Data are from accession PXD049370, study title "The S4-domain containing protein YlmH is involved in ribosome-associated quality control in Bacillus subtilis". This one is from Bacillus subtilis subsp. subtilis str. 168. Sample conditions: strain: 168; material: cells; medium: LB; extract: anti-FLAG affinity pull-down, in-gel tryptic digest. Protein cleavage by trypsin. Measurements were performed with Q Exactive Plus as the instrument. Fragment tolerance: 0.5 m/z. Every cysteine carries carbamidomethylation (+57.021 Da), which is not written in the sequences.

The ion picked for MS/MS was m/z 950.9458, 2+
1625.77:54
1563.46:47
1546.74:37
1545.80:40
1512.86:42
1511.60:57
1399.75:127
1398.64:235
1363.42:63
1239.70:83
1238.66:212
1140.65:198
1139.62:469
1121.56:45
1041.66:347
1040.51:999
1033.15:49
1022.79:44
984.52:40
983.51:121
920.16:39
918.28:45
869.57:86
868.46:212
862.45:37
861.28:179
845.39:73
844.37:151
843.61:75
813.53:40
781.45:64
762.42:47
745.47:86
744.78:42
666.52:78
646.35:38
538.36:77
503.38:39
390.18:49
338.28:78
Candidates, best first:
1) FQNLCVVGDSDQSIYR, probability 99%
Modifications: only the fixed ones
Error: -0.8 ppm
Matched intensity: 90%
Source protein: ATP-dependent DNA helicase PcrA (pcrA, O34580)
Protein's organism: Bacillus subtilis
Measured neutral mass: 1899.877 Da
Order not fixed by the main ion series: F1-Q2, S13-I14, Y15-R16
Fragment annotation: 338.28 y2, 390.18 b3, 503.38 b4, 538.36 y4, 646.35 b5-NH3, 666.52 y5, 745.47 b6-NH3, 762.42 b6, 781.45 y6, 813.53 y14 2+, 843.61 b7-H2O, 844.37 b7-NH3, 845.39 b7-NH3 M+1, 861.28 b7, 862.45 b7 M+1, 868.46 y7, 869.57 y7 M+1, 983.51 y8, 984.52 y8 M+1, 1040.51 y9, 1041.66 y9 M+1, 1121.56 y10-H2O, 1139.62 y10, 1140.65 y10 M+1, 1238.66 y11, 1239.70 y11 M+1, 1398.64 y12, 1399.75 y12 M+1, 1545.80 b14-H2O, 1625.77 y14